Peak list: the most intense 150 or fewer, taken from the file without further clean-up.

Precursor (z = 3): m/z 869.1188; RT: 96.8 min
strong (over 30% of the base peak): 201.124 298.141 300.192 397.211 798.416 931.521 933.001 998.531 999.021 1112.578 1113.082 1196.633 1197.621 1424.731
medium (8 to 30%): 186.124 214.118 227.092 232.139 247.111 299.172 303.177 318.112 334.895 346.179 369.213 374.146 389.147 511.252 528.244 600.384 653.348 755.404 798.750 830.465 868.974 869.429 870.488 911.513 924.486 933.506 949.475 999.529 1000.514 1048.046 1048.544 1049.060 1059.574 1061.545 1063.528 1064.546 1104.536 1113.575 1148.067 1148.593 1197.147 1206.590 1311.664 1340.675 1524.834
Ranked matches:
1. GGVPAEVMQNVVLDHQTTEALIAGR (99%)
Chemical formula: C111H185N33O37S | Precursor error: +0.6 ppm | Bonds covered: 14 of 24 | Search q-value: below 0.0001 | Organism: Paracoccus denitrificans | Order not fixed by the main ion series: G1-V3, P4-A5, Q9-V12, T18-E19, A20-I22, G24-R25
Labelled peaks: a3 = 186.124, b3 = 214.118, y2 = 232.139, int. PAE = 298.141, y3 = 303.177, int. MQN = 374.146, int. VPAE = 397.211, b6 = 511.252, int. PAEVM = 528.244, y6 = 600.384, y8 = 830.465, y17-NH3²⁺ = 924.486, y9 = 931.521, y17²⁺ = 933.001, y17²⁺ isotope = 933.506, y18²⁺ = 998.531, y19²⁺ = 1048.046, y19²⁺ isotope = 1048.544, y10 = 1059.574, y20²⁺ = 1112.578, y20²⁺ isotope = 1113.082, y20²⁺ 2nd isotope = 1113.575, y11 = 1196.633, y12 = 1311.664, y13 = 1424.731

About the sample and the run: Biological source: Paracoccus denitrificans PD1222. The proteins were cleaved with trypsin. The mass spectrometer used for acquisition was Q Exactive.